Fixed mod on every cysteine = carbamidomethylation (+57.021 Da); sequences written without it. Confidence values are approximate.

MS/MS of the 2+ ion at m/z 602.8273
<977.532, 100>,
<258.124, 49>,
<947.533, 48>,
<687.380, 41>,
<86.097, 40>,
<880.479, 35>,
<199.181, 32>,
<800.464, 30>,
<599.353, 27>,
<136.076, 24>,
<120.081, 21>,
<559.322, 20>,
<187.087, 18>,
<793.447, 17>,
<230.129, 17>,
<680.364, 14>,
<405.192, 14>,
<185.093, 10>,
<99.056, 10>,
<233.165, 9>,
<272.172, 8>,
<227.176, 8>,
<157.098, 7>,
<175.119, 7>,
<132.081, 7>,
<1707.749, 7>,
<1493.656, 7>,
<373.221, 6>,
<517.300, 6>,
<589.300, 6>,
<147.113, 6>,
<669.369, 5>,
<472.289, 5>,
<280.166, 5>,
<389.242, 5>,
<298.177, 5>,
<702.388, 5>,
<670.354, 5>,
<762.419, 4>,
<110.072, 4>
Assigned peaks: 175.119 y1 +R; 272.172 y2 +P; 373.221 y3 +T; 472.289 y4 +V; 559.322 y5 +S; 280.166 y5^2; 687.380 y6 +Q; 800.464 y7 +I; 947.533 y8 +F; 258.124 b2 +AW; 405.192 b3 +F; 669.369 y6-H2O; 670.354 y6-NH3; 230.129 a2; 298.177 internal-VTP; 86.097 immonium L/I; 120.081 immonium F
Candidate: AWFIQSVTPR
Conf.: secure
Modifications: none
Elemental formula: C57H85N15O14
Calculated monoisotopic mass: 1203.6400 Da
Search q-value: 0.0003
Measured neutral mass: 1203.640 Da

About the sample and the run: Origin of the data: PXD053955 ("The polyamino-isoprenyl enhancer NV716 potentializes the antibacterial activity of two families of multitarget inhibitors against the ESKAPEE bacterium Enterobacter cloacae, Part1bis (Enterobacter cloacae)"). Sample from Enterobacter cloacae. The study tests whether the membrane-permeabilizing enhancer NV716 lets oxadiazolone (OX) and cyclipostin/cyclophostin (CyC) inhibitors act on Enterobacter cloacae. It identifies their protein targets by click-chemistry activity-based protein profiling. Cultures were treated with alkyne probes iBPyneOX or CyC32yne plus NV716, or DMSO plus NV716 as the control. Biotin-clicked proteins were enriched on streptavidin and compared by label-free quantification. Conditions of this sample: strain: ATCC 23355; material: cell lysate; extract: streptavidin enrichment of click-labelled proteins. Digestion of the proteins employed trypsin. Mass spectrometer: Q Exactive Plus. The software merged each recognised isotope cluster into one peak at charge 1.